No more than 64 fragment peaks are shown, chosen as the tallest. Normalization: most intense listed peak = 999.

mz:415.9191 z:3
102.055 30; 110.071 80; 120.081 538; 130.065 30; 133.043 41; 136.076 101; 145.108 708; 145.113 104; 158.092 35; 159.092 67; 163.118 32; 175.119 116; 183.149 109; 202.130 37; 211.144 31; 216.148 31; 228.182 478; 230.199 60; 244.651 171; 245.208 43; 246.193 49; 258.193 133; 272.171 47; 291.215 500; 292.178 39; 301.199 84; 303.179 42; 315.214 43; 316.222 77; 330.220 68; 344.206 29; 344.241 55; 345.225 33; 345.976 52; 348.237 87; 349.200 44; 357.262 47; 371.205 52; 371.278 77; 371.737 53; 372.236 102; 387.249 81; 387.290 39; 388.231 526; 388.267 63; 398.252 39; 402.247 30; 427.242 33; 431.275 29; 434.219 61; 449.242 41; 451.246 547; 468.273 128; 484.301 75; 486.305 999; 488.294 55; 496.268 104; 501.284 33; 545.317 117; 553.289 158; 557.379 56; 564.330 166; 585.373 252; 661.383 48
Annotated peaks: 486.305 is b3, 145.108 is whole tag, 451.246 is y2, 291.215 is y1, 585.373 is b4, 564.330 is y3, 258.193 is b1, 371.278 is b2, 434.219 is y2-NH3, 230.199 is a1, 557.379 is a4, 661.383 is y4, 133.043 is immonium C(cam)
Proposed peptide: (+144.10)-ILDVPLC(+57.02)K(+144.10) - 0.99
PTMs: an iTRAQ 4-plex tag on the N-terminus, carbamidomethylation on C7 and an iTRAQ 4-plex tag on K8
Theoretical neutral mass: 1244.7406 Da
Precursor error: -4.1 ppm
Matched intensity: 44%
Bond coverage: 7 of 7
From protein: Folate receptor alpha (Folr1, P35846)
Position in protein: 127-134
Organism: Mus musculus
Neutral mass: 1244.735 Da

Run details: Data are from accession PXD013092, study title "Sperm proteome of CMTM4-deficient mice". This one is from Mus musculus. enzyme=trypsin. Note that the instrument was Q Exactive.